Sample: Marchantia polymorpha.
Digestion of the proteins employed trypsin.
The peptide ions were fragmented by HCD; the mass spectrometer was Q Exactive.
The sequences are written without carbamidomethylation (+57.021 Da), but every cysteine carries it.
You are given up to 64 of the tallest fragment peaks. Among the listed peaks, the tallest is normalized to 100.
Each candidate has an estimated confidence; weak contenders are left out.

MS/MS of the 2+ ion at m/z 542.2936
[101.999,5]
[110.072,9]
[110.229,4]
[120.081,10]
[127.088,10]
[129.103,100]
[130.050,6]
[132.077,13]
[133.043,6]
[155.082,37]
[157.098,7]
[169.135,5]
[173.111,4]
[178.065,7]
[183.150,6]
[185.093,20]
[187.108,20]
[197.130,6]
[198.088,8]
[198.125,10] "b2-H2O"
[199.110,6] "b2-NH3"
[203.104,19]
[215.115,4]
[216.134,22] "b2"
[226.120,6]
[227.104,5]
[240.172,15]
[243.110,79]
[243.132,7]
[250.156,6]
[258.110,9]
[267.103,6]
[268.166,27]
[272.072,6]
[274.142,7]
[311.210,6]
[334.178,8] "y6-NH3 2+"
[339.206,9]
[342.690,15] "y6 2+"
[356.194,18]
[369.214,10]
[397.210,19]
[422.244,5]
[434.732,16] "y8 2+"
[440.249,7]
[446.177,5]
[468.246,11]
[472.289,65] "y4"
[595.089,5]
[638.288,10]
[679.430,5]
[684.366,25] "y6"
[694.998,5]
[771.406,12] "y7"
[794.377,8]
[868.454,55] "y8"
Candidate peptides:
1. SKPSPDPSIR (good, 90%)
Modifications: none; Chemical formula: C46H78N14O16; Monoisotopic mass: 1082.5720 Da; Precursor mass error: +0.6 ppm; Share of listed intensity explained: 28%; Organism: Marchantia polymorpha; Neutral mass: 1082.573 Da; Stretches of unproven order: S1-K2, P5-D6, P7-R10